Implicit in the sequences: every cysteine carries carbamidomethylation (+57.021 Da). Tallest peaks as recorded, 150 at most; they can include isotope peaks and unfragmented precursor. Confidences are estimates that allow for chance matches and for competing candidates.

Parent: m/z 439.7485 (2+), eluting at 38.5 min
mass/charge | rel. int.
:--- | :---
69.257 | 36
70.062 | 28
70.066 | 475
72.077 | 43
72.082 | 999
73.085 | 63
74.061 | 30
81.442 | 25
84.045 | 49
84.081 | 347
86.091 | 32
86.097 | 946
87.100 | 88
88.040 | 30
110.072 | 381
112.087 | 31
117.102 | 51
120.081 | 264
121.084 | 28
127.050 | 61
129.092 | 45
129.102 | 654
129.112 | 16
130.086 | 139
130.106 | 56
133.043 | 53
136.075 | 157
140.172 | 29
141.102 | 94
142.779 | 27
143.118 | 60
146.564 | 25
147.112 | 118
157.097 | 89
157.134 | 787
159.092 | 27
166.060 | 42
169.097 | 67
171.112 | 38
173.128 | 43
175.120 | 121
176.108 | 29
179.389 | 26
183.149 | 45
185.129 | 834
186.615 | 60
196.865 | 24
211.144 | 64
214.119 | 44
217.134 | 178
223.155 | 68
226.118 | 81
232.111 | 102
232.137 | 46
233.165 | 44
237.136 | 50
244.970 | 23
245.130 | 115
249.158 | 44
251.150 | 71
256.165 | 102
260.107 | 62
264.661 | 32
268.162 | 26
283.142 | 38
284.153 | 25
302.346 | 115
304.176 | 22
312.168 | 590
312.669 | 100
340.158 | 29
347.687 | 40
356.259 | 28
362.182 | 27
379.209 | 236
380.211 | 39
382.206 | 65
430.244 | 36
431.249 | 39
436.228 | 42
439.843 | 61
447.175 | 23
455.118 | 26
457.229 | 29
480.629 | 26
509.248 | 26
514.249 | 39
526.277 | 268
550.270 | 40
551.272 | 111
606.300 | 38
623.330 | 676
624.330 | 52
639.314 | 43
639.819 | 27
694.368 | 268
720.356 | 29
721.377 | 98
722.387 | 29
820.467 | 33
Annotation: imm(P) at 70.07, imm(L/I) at 86.10, imm(L/I) isotope at 87.10, imm(R-NH3) at 112.09, imm(F) at 120.08, imm(F) isotope at 121.08, imm(R) at 129.11, int(AP-CO) at 141.10, a2+ at 157.13, int(AP) at 169.10, y1+ at 175.12, b2+ at 185.13, int(PF-CO) at 217.13, y2+ at 232.14, int(PF) at 245.13, b3+ at 256.17, y5++ at 312.17, y5++ isotope at 312.67, y6++ at 347.69, y3-NH3+ at 362.18, y3+ at 379.21, y3+ isotope at 380.21, y4-NH3+ at 509.25, y4+ at 526.28, y5-NH3+ at 606.30, y5+ at 623.33, y5+ isotope at 624.33, y6+ at 694.37
Putative peptide: ALAPFFGR
Match confidence: confident
Modifications: none; Elemental formula: C43H63N11O9; Bond coverage: 6 of 7; Protein match: Protein 21.1 (QR46_2856, A0A132NSQ9); Measured neutral mass: 877.482 Da; Residues whose order the peaks leave open: A1-L2

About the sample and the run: This sample is of Giardia duodenalis assemblage B origin. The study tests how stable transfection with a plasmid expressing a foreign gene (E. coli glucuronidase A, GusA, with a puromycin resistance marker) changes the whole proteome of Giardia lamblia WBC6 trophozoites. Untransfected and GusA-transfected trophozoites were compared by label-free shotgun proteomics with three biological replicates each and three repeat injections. Conditions of this sample: strain: WBC6; material: trophozoites; genotype: wild type (untransfected); medium: modified TYI-S-33. Proteins were cut into peptides with trypsin. Precursors were fragmented using HCD; instrument: Q Exactive HF.